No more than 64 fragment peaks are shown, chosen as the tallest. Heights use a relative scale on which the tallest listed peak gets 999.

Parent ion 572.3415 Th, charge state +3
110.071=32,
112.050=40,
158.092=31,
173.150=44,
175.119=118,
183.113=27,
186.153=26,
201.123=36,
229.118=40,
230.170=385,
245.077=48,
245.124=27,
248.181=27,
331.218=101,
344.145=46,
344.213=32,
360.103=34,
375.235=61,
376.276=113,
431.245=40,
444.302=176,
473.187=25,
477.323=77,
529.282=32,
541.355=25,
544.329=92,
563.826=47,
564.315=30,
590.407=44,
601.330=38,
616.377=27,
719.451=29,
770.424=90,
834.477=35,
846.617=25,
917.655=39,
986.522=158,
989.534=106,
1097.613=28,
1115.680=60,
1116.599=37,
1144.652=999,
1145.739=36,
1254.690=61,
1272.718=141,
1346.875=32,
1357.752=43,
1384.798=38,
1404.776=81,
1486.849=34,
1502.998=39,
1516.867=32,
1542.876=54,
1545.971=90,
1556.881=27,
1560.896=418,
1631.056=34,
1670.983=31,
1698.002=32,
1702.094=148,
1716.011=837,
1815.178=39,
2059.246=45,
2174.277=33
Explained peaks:
  376.276 y1 +K[TMT6plex]
  477.323 y2 +T
  590.407 y3 +L
  719.451 y4 +E
  834.477 y5 +D
  1384.798 y10
  331.218 b1 +[TMT6plex]-T
  444.302 b2 +L
  541.355 b3 +P
  1254.690 y9-NH3
  230.170 tag ion
Putative peptide: [TMT6plex]-TLPPSRDELTK[TMT6plex]
Posterior probability: 90%
Next best: n/a
Modified residues: a TMT 6/10/11-plex tag on the N-terminus and a TMT 6/10/11-plex tag on K11
Molecular formula: C70[13C]8H133N17[15N]2O23
Share of listed intensity explained: 19%
Backbone bonds with an ion: 8 of 10
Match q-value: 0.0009
Precursor neutral mass: 1714.003 Da

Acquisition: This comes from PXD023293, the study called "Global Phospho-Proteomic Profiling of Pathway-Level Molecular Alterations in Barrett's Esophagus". Sample species: Homo sapiens. Digest: trypsin. Instrument = Q Exactive HF-X. The software merged each recognised isotope cluster into one peak at charge 1.